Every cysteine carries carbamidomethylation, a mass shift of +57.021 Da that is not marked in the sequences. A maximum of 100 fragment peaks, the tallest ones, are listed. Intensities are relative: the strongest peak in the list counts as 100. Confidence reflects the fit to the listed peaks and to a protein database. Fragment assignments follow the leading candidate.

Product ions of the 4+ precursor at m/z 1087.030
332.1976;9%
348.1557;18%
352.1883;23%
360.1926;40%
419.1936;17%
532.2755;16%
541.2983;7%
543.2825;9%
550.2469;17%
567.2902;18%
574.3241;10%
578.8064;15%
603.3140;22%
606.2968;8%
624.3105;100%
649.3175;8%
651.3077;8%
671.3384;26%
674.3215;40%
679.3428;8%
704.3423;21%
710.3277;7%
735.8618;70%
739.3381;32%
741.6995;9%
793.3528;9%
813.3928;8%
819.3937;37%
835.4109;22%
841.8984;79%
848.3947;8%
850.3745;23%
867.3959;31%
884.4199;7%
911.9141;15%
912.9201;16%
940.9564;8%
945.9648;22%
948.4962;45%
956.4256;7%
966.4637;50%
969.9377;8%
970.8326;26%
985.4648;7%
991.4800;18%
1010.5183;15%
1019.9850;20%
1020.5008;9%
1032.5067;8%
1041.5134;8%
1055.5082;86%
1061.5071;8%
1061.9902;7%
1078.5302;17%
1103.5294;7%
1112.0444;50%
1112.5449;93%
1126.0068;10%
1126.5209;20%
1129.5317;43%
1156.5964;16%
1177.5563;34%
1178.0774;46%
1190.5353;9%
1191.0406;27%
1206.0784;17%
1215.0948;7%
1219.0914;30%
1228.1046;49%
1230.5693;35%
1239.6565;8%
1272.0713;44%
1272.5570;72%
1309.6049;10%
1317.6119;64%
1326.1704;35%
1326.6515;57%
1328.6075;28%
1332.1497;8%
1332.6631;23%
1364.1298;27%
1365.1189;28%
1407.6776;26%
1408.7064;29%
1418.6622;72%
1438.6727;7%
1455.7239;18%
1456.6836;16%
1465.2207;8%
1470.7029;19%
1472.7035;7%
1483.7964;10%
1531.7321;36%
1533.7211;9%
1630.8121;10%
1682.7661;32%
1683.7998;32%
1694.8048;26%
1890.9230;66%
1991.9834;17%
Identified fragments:
| m/z | ion |
|---|---|
| 567.2902 | y5 |
| 624.3105 | y6 |
| 739.3381 | y7 |
| 867.3959 | y8 |
| 966.4637 | y9 |
| 1129.5317 | y10 |
| 1230.5693 | y11 |
| 1317.6119 | y12 |
| 1418.6622 | y13 |
| 1531.7321 | y14 |
| 1694.8048 | y15 |
| 1890.9230 | y17 |
| 945.9648 | y17^2+ |
| 1991.9834 | y18 |
| 1061.9902 | y19^2+ |
| 1332.1497 | y25^2+ |
| 550.2469 | b4 |
| 835.4109 | b7 |
| 948.4962 | b8 |
| 543.2825 | b9^2+ |
| 1156.5964 | b10 |
| 578.8064 | b10^2+ |
| 671.3384 | b12^2+ |
| 1470.7029 | b13 |
| 735.8618 | b13^2+ |
| 1682.7661 | b15 |
| 841.8984 | b15^2+ |
| 940.9564 | b17^2+ |
| 991.4800 | b18^2+ |
| 1019.9850 | b19^2+ |
| 1055.5082 | b20^2+ |
| 1112.0444 | b21^2+ |
| 741.6995 | b21^3+ |
| 1177.5563 | b22^2+ |
| 1228.1046 | b23^2+ |
| 1326.1704 | b25^2+ |
| 884.4199 | b25^3+ |
| 1407.6776 | b26^2+ |
| 606.2968 | y6-H2O |
| 850.3745 | y8-NH3 |
| 1103.5294 | b21-NH3^2+ |
| 1219.0914 | b23-H2O^2+ |
| 1455.7239 | b27-NH3^2+ |
| 360.1926 | internal PVY |
| 541.2983 | internal PTTGAI |
| 574.3241 | internal PVYLT |
| 1112.5449 | b21^2+ iso1 |
Possible sequences:
1. MRFDTLAIHAGQEPDPTTGAIMTPVYLTSTYVQDGPGEHK, almost certain
Modifications: none
Matched intensity: 62%
Bonds covered: 26 of 39
Organism: Myxococcus xanthus
Measured neutral mass: 4344.091 Da
Order not shown by the fragments: M1-D4, T5-A7, G11-Q12, P14-D15, P16-T17, P24-V25, P36-K40

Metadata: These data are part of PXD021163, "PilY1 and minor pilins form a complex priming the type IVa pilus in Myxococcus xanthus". Derived from Myxococcus xanthus DK 1622. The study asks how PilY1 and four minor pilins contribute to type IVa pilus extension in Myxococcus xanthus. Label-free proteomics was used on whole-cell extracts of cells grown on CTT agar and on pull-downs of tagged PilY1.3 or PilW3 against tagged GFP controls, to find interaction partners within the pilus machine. Cleaved with trypsin. For these measurements the instrument was Q Exactive.